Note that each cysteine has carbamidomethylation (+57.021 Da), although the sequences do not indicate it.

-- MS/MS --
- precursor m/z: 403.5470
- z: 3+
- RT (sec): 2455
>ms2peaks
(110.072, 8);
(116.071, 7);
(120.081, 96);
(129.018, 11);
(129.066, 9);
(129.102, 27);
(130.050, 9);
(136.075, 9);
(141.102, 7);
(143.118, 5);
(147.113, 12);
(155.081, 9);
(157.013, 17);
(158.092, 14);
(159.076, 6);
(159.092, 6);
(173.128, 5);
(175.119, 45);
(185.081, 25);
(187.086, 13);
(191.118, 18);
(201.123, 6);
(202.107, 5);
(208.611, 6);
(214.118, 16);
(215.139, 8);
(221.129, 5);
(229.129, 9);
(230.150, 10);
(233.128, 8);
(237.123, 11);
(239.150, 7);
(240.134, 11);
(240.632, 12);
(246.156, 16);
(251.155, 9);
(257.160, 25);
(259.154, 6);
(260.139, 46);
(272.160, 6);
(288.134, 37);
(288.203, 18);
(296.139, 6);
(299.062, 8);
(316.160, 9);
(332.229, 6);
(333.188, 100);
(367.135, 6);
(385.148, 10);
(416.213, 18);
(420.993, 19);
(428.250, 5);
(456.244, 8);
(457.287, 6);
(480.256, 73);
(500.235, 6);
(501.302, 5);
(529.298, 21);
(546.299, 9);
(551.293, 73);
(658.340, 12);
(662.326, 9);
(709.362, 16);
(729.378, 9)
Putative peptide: TKADLEAFSAR
Probability: 99%
PTMs: none; Chemical formula: C52H85N15O18; Bonds covered: 8 of 10; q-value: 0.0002; From protein: Eukaryotic translation initiation factor 3 30 kDa subunit (A0A0F7SL80); Position in protein: 149-159; Organism: Phaffia rhodozyma
Identified fragments: 175.12 y1 +R, 246.16 y2 +A, 333.19 y3 +S, 480.26 y4 +F, 240.63 y4²⁺, 551.29 y5 +A, 230.15 b2 +TK, 416.21 b4 +AD, 208.61 b4²⁺, 529.30 b5 +L, 658.34 b6 +E, 729.38 b7 +A, 158.09 y1-NH3, 229.13 y2-NH3, 316.16 y3-NH3, 662.33 y6-H2O, 501.30 a5, 159.08 internal-SA, 428.25 internal-KADL, 120.08 F immonium

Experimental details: The sample was taken from Phaffia rhodozyma. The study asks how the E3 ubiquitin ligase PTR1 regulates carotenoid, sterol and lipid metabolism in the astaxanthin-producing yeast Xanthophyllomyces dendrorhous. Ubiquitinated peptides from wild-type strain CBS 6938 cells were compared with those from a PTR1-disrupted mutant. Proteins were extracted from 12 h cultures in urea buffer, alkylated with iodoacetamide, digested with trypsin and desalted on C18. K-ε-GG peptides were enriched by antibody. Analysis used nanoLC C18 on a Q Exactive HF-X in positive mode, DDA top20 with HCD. Experimental condition: strain: CBS 6938; genotype: wild type; material: cells; time: 12 h culture; extract: K-ε-GG ubiquitin remnant peptide enrichment. Cleavage enzyme: trypsin. Note that the data were acquired on Q Exactive HF-X with HCD fragmentation.